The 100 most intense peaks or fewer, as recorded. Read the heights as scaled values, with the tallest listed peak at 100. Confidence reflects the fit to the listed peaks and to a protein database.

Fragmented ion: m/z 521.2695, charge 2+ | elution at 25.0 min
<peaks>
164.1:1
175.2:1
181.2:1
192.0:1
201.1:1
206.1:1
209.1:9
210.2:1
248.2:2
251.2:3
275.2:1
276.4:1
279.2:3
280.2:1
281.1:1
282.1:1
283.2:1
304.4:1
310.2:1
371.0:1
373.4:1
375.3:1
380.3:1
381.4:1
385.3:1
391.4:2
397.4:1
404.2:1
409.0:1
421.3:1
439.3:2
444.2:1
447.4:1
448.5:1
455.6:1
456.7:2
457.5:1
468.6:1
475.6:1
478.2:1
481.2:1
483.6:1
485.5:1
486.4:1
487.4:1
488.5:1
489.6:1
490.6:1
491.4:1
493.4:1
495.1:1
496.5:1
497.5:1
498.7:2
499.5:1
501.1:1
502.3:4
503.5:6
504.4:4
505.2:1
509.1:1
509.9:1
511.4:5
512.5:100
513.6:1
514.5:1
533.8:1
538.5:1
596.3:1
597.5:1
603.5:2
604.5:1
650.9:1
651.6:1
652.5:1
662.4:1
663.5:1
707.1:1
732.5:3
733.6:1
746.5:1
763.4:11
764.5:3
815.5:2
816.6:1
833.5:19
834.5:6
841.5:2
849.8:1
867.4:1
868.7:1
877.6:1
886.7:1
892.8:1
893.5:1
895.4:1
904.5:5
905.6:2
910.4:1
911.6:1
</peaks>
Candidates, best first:
1. HATEVLSER (confidence 99%)
Formula: C43H72N14O16 | Error: -0.6 ppm | Backbone bonds with an ion: 4 of 8 | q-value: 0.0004 | From protein: ATP-dependent dethiobiotin synthetase BioD (bioD, Q8A7S8) | Neutral mass: 1040.524 Da
Ion assignments: 209.1 is b2, 512.5 is p-H2O++, 603.5 is y5, 604.5 is y5 iso1, 732.5 is y6, 733.6 is y6 iso1, 815.5 is y7-H2O, 816.6 is y7-H2O iso1, 833.5 is y7, 834.5 is y7 iso1, 904.5 is y8, 905.6 is y8 iso1

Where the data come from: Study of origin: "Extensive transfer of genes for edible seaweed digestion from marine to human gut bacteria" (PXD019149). This sample is of Bacteroides thetaiotaomicron origin. Digestion: trypsin. Fragmentation was carried out by CID, with LTQ Orbitrap Classic as the instrument. The fragment scans are low resolution (about ±0.5 m/z).